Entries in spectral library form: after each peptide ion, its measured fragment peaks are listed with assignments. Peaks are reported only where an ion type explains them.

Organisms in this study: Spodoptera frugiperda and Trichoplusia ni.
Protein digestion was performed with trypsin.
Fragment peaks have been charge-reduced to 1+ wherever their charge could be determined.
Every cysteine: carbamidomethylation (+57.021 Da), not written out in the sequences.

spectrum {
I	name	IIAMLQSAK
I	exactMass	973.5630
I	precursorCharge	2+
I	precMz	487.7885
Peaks
129.102 15 "y1-H2O", 147.113 24 "y1", 175.090 14 "int. AM-CO", 185.129 15 "int. IA", 199.181 453 "a2", 201.124 15 "y2-NH3", 203.085 30 "int. AM", 218.150 13 "y2",
227.176 131 "b2", 242.150 30 "int. LQ", 298.213 40 "b3", 305.182 90 "y3", 316.169 29 "int. IAM", 329.184 10 "int. LQS", 373.191 14 "int. MLQ", 415.231 27 "y4-H2O",
416.215 33 "y4-NH3", 433.241 67 "y4", 444.227 15 "int. AMLQ", 546.326 125 "y5", 677.366 146 "y6", 730.395 16 "y7-H2O", 748.404 999 "y7", 861.492 152 "y8"
}
P(correct): 99%

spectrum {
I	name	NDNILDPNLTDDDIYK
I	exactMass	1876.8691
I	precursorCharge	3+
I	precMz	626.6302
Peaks
129.102 62 "y1-H2O", 136.076 132 "imm. Y", 147.113 66 "y1", 184.108 35 "int. PN-CO", 200.139 153 "int. NI-CO", 202.082 41 "a2", 212.103 264 "int. PN", 213.050 34 "b2-NH3",
228.135 48 "int. NI", 230.077 480 "b2", 310.177 410 "y2", 327.091 43 "b3-NH3", 327.130 60 "int. DPN", 344.119 414 "b3", 346.086 54 "int. DDD", 423.260 45 "y3",
429.211 46 "a4", 435.197 40 "y7(2+)", 447.135 121 "int. TDDD", 457.204 412 "b4", 538.285 49 "y4", 653.312 186 "y5", 668.293 116 "b6-NH3", 685.316 157 "b6",
768.342 851 "y6", 869.388 999 "y7", 896.411 115 "b8", 982.470 307 "y8", 1096.523 66 "y9", 1175.563 37 "y10-H2O", 1193.571 72 "y10"
}
P(correct): 99%